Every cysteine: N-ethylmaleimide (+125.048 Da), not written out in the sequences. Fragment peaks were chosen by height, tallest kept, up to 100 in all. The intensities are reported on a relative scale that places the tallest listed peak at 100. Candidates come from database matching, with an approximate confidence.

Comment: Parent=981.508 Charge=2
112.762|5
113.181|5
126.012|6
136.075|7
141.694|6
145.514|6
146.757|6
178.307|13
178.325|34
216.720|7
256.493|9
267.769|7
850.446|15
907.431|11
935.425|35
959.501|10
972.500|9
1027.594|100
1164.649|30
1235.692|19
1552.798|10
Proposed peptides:
- YVFSTEAHPLPVFTPTR (confidence 90%)
Modifications: none; Theoretical neutral mass: 1961.0047 Da; Share of listed intensity explained: 67%; Backbone bonds with an ion: 5 of 16
Annotation: 1027.59 = y9 | 1164.65 = y10 | 1235.69 = y11 | 1552.80 = y14 | 850.45 = y15(2+) | 935.43 = b8 | 907.43 = a8 | 972.50 = p-H2O(2+) | 136.08 = immonium Y

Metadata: Organisms in this study: Yarrowia lipolytica and Rhodotorula toruloides. Sample conditions: strain: IFO0880; material: cells; method: label-free data-dependent acquisition, Orbitrap Fusion Lumos. Proteins were proteolysed with trypsin. Fragment ions were generated by HCD.